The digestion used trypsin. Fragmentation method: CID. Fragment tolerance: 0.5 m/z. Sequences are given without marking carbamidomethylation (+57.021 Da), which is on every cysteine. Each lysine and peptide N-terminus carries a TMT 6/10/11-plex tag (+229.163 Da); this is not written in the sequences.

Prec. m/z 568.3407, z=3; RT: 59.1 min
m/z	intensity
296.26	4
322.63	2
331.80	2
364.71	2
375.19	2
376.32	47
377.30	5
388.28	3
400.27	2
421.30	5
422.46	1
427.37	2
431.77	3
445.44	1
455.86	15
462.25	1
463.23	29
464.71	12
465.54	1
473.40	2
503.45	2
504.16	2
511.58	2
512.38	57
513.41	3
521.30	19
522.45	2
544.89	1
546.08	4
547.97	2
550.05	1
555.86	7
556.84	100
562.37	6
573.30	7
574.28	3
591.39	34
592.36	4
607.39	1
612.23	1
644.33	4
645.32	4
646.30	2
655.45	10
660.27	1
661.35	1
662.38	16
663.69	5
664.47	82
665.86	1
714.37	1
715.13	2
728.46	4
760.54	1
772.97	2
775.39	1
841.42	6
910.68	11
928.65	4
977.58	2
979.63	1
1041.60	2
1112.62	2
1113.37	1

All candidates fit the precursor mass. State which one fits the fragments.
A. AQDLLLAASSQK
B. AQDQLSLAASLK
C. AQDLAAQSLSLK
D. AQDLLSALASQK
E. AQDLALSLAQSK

E, namely AQDLALSLAQSK. The matched b and y ions number 6 for A, 1 for B, 3 for C, 11 for D and 14 for E.

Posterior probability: 99%
Interpreted peaks: y(1)+ 376.32 | y(2)+ 463.23 | y(3)+ 591.39 | y(3)++ 296.26 | y(4)+ 662.38 | y(4)++ 331.80 | y(5)++ 388.28 | y(6)++ 431.77 | b(5)+ 728.46 | b(6)+ 841.42 | b(6)++ 421.30 | b(7)+ 928.65 | b(7)++ 464.71 | b(8)+ 1041.60 | b(8)++ 521.30 | b(9)++ 556.84 | b(11)++ 664.47 | y(3)-H2O+ 573.30 | y(4)-H2O+ 644.33 | b(7)-H2O++ 455.86 | b(8)-H2O++ 512.38 | b(11)-H2O++ 655.45 | prec-H2O+++ 562.37 | y(1)+ 13C 377.30 | y(3)-H2O+ 13C 574.28 | y(3)+ 13C 592.36